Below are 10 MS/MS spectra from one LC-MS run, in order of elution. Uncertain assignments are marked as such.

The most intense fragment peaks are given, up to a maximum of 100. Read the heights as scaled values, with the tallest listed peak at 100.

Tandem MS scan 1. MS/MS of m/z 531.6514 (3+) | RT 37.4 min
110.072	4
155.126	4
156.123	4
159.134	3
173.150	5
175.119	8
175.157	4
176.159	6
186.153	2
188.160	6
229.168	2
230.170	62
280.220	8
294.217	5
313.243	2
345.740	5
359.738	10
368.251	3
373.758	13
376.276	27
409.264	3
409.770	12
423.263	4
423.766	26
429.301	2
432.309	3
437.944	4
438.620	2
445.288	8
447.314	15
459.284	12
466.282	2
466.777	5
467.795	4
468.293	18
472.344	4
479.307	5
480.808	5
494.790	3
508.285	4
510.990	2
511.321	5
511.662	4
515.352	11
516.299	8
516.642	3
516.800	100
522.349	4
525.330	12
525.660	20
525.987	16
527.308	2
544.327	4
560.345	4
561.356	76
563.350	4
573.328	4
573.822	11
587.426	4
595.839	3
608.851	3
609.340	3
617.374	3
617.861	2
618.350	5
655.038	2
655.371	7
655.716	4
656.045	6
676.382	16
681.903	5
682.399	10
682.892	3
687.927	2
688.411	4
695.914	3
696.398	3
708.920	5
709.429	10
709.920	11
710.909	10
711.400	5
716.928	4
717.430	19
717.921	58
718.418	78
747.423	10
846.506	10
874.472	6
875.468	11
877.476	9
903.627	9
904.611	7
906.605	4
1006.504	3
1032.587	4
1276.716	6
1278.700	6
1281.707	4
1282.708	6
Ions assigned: whole tag (230.170); b1++ (294.217); b2++ (359.738); y1 (376.276); b3++ (423.766); y2-H2O (429.301); y2 (447.314); b4++ (459.284); b5-NH3++ (508.285); b5++ (516.800); y3-NH3 (544.327); y3 (561.356); b6++ (573.822); b1 (587.426); b7++ (609.340); y4 (676.382); y5 (747.423); y6 (875.468); y7 (1006.504); b5 (1032.587)
Best candidate: (tmt)-K(tmt)MQAN(deam)NAK(tmt)
Match probability: 99%
Other possibilities: none found
Elemental formula: C60[13C]12H124N15[15N]3O19S
Calculated monoisotopic mass: 1591.9324 Da
Share of listed intensity explained: 40%
Order not fixed by the main ion series: none

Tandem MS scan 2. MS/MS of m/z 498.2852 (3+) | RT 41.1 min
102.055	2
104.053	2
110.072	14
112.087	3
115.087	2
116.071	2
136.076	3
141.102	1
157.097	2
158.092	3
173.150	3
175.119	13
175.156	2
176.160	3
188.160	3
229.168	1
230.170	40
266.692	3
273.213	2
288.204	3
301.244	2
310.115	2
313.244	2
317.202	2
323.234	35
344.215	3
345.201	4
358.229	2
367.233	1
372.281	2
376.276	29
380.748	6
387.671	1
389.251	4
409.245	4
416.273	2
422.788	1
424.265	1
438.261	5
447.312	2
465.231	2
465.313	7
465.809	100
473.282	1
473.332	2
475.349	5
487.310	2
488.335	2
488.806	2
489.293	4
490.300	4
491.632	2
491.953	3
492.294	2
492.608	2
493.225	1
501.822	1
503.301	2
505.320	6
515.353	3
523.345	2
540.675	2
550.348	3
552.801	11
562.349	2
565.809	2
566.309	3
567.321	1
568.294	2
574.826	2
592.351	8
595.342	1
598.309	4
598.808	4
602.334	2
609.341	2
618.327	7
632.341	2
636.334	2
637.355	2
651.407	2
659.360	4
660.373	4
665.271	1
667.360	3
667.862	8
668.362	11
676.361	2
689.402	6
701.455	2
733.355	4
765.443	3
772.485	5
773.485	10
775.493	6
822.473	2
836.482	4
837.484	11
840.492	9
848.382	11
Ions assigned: imm(R-NH3) (112.087); whole tag (230.170); y2++ (266.692); b1 (317.202); y3++ (323.234); y1 (376.276); y4++ (380.748); b2 (416.273); y5++ (438.261); parent-NH3+++ (492.608); b3 (503.301); y2-NH3 (515.353); b4 (618.327); b5 (733.355); b6 (848.382)
Best candidate: (tmt)-SVSDN(deam)DIRK(tmt)
Match probability: 99%
Other possibilities: none found
Elemental formula: C57[13C]8H111N15[15N]2O22
Calculated monoisotopic mass: 1491.8299 Da
Share of listed intensity explained: 28%
Order not fixed by the main ion series: none

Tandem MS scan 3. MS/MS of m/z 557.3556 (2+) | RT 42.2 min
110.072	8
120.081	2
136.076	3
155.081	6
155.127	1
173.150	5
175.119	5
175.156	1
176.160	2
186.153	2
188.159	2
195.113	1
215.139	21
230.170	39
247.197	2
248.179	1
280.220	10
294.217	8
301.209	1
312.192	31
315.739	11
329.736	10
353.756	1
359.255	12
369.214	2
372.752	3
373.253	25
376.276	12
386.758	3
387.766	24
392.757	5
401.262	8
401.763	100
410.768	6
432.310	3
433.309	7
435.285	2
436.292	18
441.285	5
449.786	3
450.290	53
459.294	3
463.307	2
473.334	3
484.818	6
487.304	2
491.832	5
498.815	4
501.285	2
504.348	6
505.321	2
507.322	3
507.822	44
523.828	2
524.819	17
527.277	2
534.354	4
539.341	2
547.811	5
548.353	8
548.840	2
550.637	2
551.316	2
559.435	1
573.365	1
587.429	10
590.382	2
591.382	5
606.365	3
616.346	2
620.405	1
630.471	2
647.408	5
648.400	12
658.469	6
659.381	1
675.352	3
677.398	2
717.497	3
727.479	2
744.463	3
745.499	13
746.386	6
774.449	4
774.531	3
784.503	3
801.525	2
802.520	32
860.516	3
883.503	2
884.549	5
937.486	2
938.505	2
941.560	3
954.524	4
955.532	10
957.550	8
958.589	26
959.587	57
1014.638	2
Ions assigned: y2 (215.139); whole tag (230.170); y3 (312.192); y4 (369.214); b4-H2O++ (392.757); b4++ (401.763); b5-H2O++ (441.285); b5++ (450.290); b6++ (498.815); parent-H2O++ (548.353); parent-NH3++ (548.840); a1 (559.435); b1 (587.429); a2 (630.471); b2 (658.469); a3 (717.497); b3 (745.499); b4-H2O (784.503); b4 (802.520)
Best candidate: (tmt)-K(tmt)ASGPPV
Match probability: 98%
Other possibilities: none found
Elemental formula: C45[13C]8H90N10[15N]2O13
Calculated monoisotopic mass: 1112.6959 Da
Share of listed intensity explained: 40%
Order not fixed by the main ion series: none

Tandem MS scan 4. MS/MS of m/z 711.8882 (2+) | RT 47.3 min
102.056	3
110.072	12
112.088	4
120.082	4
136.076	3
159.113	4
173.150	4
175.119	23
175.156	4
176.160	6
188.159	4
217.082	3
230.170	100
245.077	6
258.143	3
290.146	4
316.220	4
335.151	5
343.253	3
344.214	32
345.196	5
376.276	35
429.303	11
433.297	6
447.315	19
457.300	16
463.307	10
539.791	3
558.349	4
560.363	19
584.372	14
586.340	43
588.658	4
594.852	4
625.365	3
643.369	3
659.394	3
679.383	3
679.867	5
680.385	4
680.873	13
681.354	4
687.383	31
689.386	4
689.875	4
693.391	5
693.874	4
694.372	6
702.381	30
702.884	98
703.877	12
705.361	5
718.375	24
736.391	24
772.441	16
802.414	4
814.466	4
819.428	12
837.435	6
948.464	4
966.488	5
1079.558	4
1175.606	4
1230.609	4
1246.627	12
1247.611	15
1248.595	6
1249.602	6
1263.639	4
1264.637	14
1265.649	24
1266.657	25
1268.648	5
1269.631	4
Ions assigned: imm(E) (102.056); whole tag (230.170); a1 (316.220); b1 (344.214); y1 (376.276); a2 (429.303); b2 (457.300); a3 (558.349); b3 (586.340); a4 (659.394); b4 (687.383); parent-H2O++ (702.884); y4-H2O (718.375); y4 (736.391); y5-H2O (819.428); y5 (837.435); y6-H2O (948.464); y6 (966.488); y7 (1079.558)
Best candidate: (tmt)-NLETP(ox)SC(cam)K(tmt)
Match probability: 60%
Other possibilities: none found

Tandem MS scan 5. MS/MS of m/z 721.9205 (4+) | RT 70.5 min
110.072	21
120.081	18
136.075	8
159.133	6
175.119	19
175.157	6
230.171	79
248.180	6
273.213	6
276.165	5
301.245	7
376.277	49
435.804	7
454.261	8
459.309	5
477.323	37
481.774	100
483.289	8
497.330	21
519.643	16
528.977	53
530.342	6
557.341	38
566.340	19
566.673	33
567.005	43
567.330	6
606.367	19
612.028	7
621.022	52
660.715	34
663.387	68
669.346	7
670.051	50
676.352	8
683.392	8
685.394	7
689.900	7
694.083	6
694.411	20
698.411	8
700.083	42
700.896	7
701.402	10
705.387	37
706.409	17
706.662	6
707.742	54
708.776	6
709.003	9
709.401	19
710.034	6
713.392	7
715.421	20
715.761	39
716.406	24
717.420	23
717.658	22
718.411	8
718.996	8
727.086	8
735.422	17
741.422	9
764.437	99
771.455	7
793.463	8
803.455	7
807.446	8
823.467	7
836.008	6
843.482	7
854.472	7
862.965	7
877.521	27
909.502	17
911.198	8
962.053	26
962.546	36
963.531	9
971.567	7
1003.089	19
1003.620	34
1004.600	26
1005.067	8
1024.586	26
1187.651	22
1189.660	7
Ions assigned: imm(H) (110.072); imm(F) (120.081); imm(Y) (136.075); whole tag (230.171); y1 (376.277); y2-H2O (459.309); y2 (477.323); b8+++ (566.340); b8+++ 13C (566.673); b8+++ 13C2 (567.005); y3 (606.367); y4 (663.387); b6-NH3++ (715.421); parent-NH3++++ (717.420); y5 (764.437); y6 (877.521); y12++ (962.053); y12++ 13C (962.546); y7 (1024.586); y8 (1187.651)
Best candidate: (tmt)-MK(tmt)ENQK(tmt)HIYFITGETK(tmt) via the M+1 peak
Match probability: 70%
Other possibilities: (tmt)-MK(tmt)EN(deam)QK(tmt)HIYFITGETK(tmt) (confidence 25%)
The 1 Da shift has two readings: isotope or deamidation.

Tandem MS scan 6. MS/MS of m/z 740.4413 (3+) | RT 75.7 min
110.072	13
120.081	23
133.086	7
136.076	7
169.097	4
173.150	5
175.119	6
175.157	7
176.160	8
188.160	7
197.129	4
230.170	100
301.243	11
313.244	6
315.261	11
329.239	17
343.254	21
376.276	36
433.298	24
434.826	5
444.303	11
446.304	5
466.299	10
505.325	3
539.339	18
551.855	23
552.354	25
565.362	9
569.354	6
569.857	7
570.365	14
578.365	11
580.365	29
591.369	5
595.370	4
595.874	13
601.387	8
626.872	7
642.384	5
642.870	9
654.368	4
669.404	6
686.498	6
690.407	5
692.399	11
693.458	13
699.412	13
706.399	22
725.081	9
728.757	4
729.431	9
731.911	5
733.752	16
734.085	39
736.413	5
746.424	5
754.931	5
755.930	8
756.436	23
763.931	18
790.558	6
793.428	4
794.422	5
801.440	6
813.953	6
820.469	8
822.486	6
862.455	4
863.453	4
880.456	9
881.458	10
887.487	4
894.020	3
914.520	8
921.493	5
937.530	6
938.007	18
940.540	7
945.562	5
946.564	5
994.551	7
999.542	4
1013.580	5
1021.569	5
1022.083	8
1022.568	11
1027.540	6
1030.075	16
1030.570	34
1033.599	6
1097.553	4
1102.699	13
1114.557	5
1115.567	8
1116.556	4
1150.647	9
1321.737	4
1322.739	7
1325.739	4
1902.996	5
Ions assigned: imm(F) (120.081); whole tag (230.170); a1 (301.243); b1 (329.239); y1 (376.276); y2 (433.298); b6-H2O++ (569.354); b6-NH3++ (569.857); b6++ (578.365); y3 (580.365); b7++ (642.384); b2 (686.498); b8-H2O++ (690.407); y4 (693.458); b8++ (699.412); b9-H2O++ (754.931); b9++ (763.931); b10++ (820.469); y5 (822.486); b11++ (894.020); y12-NH3++ (937.530)
Best candidate: (tmt)-VK(tmt)P(ox)LQDQNELFGK(tmt)
Match probability: 65%
Other possibilities: none found

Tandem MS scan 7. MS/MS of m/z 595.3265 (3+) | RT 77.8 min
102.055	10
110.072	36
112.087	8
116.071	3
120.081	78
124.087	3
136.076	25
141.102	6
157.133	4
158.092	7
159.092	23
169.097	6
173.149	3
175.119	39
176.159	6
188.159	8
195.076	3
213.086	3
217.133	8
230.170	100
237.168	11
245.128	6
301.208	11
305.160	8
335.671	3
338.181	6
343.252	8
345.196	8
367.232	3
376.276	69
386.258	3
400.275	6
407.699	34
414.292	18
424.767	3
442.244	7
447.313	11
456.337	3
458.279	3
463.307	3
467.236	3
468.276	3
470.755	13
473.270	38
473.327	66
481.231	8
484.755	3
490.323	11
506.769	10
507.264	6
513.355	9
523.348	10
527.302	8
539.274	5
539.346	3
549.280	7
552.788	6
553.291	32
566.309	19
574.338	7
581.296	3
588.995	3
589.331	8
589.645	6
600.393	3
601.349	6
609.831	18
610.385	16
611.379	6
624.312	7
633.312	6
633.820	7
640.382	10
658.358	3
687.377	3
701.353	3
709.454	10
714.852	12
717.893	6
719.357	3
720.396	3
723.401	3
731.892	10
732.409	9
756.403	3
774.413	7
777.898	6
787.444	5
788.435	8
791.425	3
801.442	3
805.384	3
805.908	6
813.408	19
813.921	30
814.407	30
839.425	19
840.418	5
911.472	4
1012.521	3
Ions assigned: imm(R-NH3) (112.087); imm(F) (120.081); y1-NH3 (158.092); y1 (175.119); whole tag (230.170); y2-NH3 (305.160); b1 (345.196); b4++ (473.270); y4-NH3 (549.280); b5++ (553.291); y4 (566.309); parent-NH3+++ (589.645); int QK(tmt)D (601.349); b6++ (609.831); b7++ (658.358); b8++ (731.892); y6 (839.425)
Best candidate: (tmt)-N(deam)QK(tmt)DC(cam)IPFFR
Match probability: 95%
Other possibilities: none found
Elemental formula: C75[13C]8H128N18[15N]2O21S
Calculated monoisotopic mass: 1782.9493 Da
Share of listed intensity explained: 34%
Order not fixed by the main ion series: Q2-D4

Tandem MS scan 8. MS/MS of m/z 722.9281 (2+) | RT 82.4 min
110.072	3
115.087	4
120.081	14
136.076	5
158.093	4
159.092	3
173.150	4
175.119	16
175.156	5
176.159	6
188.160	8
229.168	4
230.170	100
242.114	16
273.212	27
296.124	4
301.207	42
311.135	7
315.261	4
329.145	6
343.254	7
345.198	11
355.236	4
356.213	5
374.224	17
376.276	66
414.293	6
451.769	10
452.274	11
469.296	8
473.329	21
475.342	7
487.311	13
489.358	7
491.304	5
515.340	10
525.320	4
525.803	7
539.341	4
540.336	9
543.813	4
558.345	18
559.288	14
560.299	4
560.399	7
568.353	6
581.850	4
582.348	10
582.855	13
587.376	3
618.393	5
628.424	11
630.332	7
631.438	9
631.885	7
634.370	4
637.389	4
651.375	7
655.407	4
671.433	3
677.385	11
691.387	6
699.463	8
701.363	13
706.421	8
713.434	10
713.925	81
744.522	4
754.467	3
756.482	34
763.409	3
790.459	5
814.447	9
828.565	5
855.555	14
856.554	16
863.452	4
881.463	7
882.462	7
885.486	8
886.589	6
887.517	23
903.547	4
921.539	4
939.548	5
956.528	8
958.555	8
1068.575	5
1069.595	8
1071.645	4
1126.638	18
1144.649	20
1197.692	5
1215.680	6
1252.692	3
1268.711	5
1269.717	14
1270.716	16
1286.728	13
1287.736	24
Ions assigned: imm(F) (120.081); y1-NH3 (158.093); y1 (175.119); whole tag (230.170); a1 (273.212); b1 (301.207); y8++ (452.274); y5 (634.370); b4-H2O (637.389); y6 (691.387); parent-H2O++ (713.925); b5 (754.467); y7 (790.459); y8 (903.547); b7-H2O (921.539); b7 (939.548); b8-NH3 (1069.595); y10 (1144.649)
Best candidate: (tmt)-AP(ox)QLVGQFIAR
Match probability: 75%
Other possibilities: none found

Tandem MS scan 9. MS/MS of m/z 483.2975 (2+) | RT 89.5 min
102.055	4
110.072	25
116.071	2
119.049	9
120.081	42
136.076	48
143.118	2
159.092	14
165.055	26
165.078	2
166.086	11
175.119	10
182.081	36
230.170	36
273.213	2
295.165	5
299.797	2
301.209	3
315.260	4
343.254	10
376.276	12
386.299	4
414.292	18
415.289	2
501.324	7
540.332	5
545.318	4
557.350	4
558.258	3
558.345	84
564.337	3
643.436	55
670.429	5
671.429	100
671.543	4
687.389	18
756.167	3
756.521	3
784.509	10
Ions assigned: imm(Y) (136.076); y1 (182.081); whole tag (230.170); a1 (273.213); y2 (295.165); b1 (301.209); b4-H2O (540.332); b4 (558.345); y5 (564.337); a5 (643.436); b5 (671.429); a6 (756.521); b6 (784.509)
Best candidate: (tmt)-ATGVLLY
Match probability: 95%
Other possibilities: none found
Elemental formula: C43[13C]4H77N8[15N]O12
Calculated monoisotopic mass: 964.5796 Da
Share of listed intensity explained: 61%
Order not fixed by the main ion series: G3-V4

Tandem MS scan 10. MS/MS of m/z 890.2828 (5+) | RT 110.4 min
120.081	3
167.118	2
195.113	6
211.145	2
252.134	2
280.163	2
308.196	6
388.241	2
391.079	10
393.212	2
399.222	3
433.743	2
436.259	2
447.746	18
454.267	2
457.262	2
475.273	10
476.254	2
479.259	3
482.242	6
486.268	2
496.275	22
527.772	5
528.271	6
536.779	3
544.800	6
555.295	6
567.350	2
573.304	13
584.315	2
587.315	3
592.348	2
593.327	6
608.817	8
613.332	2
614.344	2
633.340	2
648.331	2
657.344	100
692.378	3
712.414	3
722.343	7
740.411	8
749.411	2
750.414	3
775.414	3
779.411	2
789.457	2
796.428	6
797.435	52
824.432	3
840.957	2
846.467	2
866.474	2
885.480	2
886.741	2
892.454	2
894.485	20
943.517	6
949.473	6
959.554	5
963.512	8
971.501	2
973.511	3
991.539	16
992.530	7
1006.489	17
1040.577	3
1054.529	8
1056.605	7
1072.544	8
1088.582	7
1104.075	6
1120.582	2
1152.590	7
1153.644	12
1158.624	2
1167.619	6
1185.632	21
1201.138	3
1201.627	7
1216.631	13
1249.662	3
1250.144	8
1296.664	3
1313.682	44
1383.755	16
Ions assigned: imm(F) (120.081); int LPP (308.196); b6++ (447.746); b7++ (496.275); b8++ (544.800); b9-H2O++ (584.315); b9++ (593.327); b13++ (824.432); b6 (894.485); y22+++ (971.501); b7 (991.539); b8 (1088.582); b9 (1185.632); y17++ (1201.138); y18++ (1249.662)
Best candidate: (tmt)-LDGHELPPPISFDVEAPTMLPPC(cam)K(tmt)GSYFGTENLK(tmt) via the M+3 peak
Match probability: 55%
Other possibilities: none found

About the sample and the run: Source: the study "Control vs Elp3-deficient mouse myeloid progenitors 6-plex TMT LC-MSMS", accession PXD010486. Species of origin: Mus musculus. The study asks how loss of the tRNA-modifying Elongator subunit Elp3 changes the proteome of mouse bone marrow myeloid progenitors. Three pooled control (Elp3fl/fl) and three Elp3-deficient (Elp3fl/fl vav-iCre) samples were labelled with TMT 6-plex, combined and analysed together. Sample conditions: material: bone marrow myeloid progenitor cells (Lineage- Sca1- Kit+); genotypes mixed: control (Elp3 floxed) and Elp3-deficient (Elp3 floxed vav-iCre), 3 each. The proteins had been digested by trypsin. Data acquired on Q Exactive.